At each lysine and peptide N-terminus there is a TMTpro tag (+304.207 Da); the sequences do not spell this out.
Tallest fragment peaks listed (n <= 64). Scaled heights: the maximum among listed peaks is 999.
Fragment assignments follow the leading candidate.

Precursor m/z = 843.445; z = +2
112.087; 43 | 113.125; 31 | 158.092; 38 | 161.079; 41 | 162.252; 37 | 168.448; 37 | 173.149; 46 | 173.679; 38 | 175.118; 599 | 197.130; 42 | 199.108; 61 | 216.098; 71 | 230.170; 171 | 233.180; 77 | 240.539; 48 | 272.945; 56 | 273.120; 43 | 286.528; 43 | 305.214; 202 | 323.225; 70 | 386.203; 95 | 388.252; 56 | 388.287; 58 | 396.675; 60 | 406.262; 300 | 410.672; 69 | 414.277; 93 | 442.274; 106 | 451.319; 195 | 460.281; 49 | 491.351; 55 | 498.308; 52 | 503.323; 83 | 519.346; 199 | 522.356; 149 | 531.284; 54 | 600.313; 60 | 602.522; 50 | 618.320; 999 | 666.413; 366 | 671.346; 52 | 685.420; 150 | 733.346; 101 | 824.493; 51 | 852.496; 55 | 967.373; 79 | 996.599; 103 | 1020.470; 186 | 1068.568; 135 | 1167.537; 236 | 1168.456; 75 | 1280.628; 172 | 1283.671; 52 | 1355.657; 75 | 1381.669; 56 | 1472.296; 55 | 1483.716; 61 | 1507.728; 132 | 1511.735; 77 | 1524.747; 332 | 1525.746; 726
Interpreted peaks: 175.118 (y1 +R), 531.284 (y4 +QLD), 618.320 (y5 +S), 733.346 (y6 +D), 1020.470 (y8 +WT), 1167.537 (y9 +F), 1280.628 (y10 +I), 406.262 (b1 +T), 519.346 (b2 +I), 666.413 (b3 +F), 852.496 (b4 +W), 1068.568 (b6 +TD), 1283.671 (b8 +SQ), 158.092 (y1-NH3), 273.120 (y2-NH3), 386.203 (y3-NH3), 600.313 (y5-H2O), 491.351 (a2), 824.493 (a4), 216.098 (internal SQ), 112.087 (immonium R-NH3), 305.214 (intact tag)
Candidate: TIFWTDSQLDR
Certainty: very strong, 99%
Theoretical neutral mass: 1684.8745 Da
Bond coverage: 9 of 10
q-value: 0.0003
Protein's organism: Mus musculus
Measured neutral mass: 1684.875 Da
Order taken from the database: L9-D10

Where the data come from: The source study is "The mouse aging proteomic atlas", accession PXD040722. Species: Mus musculus. Proteins were digested with trypsin. Which instrument? Orbitrap Fusion Lumos.